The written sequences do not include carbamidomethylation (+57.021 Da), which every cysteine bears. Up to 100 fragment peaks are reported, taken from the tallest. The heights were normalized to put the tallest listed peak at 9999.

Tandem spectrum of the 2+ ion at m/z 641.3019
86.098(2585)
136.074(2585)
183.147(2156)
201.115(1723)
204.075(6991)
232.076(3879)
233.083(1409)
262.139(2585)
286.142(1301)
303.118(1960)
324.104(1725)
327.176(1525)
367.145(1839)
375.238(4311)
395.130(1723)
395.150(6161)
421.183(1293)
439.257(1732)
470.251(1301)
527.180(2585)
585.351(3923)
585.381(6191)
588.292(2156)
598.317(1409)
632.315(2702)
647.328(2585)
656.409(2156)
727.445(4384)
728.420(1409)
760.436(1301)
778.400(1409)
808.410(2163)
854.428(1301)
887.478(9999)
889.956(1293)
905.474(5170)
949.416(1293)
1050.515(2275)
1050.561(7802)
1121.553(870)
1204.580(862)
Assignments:
  262.139 y2+ +DK
  585.351 y5+ +PIL
  656.409 y6+ +A
  727.445 y7+ +A
  887.478 y8+ +C
  1050.515 y9+ +Y
  1121.553 y10+ +A
  232.076 b2+ +CA
  367.145 a3+
  439.257 internal PILD
  86.098 immonium L/I
  136.074 immonium Y
Best match: CAYCAAPILDK 99%
Matched intensity: 34% | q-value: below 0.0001 | From protein: Leupaxin (LPXN, O60711)

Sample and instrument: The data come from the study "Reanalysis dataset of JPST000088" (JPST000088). The sample under study is from Homo sapiens. Cleaved with trypsin. Acquired on TripleTOF 5600.